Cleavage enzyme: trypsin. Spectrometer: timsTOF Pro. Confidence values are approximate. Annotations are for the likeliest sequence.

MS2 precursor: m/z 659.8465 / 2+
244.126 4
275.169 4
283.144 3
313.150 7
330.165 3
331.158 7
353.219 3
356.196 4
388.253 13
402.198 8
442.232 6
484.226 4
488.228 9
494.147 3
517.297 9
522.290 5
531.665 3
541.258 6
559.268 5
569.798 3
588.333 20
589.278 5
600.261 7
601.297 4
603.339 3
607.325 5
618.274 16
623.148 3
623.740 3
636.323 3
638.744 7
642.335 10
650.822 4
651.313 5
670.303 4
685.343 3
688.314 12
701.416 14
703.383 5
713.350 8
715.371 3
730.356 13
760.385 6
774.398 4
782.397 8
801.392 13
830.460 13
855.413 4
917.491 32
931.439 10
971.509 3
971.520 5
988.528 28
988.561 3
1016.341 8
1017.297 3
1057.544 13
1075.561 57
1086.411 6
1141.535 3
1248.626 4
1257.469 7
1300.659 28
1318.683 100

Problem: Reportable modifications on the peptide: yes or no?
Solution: Nope.

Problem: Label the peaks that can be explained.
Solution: {"b2": 244.126, "y2": 275.169, "b3-H2O": 313.150, "internal-SEI": 330.165, "b3": 331.158, "y3": 388.253, "b4": 402.198, "y4": 517.297, "y5": 588.333, "b6-H2O": 600.261, "b6": 618.274, "y6": 701.416, "b7-H2O": 713.350, "y7": 830.460, "y8": 917.491, "b9": 931.439, "y9-NH3": 971.509, "y9": 988.528, "y10-H2O": 1057.544, "y10": 1075.561, "parent": 1318.683}

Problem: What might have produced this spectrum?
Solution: DKSASEIAELQK
Probability correct: 0.99

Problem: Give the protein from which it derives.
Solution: B30.2/SPRY domain-containing protein (GSONMT00061512001, A0A060WJB1, Oncorhynchus mykiss), residues 89 to 100.

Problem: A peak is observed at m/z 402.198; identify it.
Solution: The ion at m/z 402.198 is b4, corresponding to the first 4 residues (DKSA), charge 1+.